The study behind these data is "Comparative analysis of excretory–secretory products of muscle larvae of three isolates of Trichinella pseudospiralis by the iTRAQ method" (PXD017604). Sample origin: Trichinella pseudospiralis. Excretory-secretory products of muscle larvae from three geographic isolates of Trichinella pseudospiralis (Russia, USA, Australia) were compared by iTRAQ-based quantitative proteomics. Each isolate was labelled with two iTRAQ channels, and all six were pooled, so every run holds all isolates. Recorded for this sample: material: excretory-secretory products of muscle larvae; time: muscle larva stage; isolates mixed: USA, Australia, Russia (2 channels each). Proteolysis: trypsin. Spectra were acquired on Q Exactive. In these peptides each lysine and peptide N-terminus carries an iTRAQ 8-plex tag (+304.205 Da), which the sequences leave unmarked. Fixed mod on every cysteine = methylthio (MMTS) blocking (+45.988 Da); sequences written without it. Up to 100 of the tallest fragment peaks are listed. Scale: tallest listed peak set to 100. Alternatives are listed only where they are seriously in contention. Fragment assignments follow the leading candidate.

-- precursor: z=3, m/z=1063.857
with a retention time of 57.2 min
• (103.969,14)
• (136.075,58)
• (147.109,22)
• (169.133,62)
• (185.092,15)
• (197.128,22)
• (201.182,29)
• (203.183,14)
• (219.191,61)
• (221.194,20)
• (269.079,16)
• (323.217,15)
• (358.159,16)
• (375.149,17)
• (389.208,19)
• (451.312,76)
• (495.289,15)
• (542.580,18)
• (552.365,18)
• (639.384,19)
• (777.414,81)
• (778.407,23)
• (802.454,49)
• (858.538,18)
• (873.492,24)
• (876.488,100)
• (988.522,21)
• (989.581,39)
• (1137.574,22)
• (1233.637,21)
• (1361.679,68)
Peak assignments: 451.31 y1 | 552.37 y2 | 639.38 y3 | 802.45 y4 | 873.49 y5 | 777.41 b4 | 876.49 b5 | 989.58 b6 | 1233.64 b8 | 1361.68 b9 | 169.13 PV-CO internal | 197.13 PV internal | 358.16 IED internal | 136.08 imm Y
Call: SQWAVIEDQPVFCFTTNAYSTK 0.90
Calculated mass: 3188.5772 Da
Matched intensity: 65%
Residues whose order the peaks leave open: S1-A4, E7-D8, P10-N17